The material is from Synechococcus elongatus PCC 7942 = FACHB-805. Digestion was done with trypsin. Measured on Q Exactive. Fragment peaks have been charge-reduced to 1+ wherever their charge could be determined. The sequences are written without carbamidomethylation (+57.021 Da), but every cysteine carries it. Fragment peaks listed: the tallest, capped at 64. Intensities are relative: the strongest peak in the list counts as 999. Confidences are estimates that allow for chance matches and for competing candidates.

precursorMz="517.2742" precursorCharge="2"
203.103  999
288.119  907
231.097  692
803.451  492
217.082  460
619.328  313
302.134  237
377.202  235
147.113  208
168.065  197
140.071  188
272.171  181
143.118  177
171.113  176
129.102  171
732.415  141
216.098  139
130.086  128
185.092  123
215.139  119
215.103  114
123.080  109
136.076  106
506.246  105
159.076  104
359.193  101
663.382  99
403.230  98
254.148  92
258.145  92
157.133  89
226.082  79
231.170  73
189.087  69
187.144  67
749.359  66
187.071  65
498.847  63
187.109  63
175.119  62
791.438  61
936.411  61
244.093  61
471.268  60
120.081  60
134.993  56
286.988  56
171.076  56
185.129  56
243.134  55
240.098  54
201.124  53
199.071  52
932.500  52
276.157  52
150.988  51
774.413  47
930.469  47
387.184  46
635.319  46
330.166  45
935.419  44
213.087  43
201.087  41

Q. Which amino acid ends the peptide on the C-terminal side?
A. The residue is lysine (K).

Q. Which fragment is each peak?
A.
- y_1-H2O, 129.10
- y_1-NH3, 130.09
- y_1, 147.11
- int AI-CO, 157.13
- int AI, 185.13
- int Q(deam)A, 201.09
- a_2, 203.10
- b_2-H2O, 213.09
- int LE-CO, 215.14
- b_2, 231.10
- int LE, 243.13
- y_2-H2O, 258.15
- y_2, 276.16
- b_3, 302.13
- y_3-H2O, 359.19
- y_3, 377.20
- y_4, 506.25
- y_5, 619.33
- y_6, 732.42
- y_7, 803.45
- y_8, 932.50

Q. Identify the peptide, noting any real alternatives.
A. TQ(deam)AILETEK
Match confidence: 99%

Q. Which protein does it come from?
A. Peptidyl-prolyl cis-trans isomerase (rot, P29820), residues 2 to 10.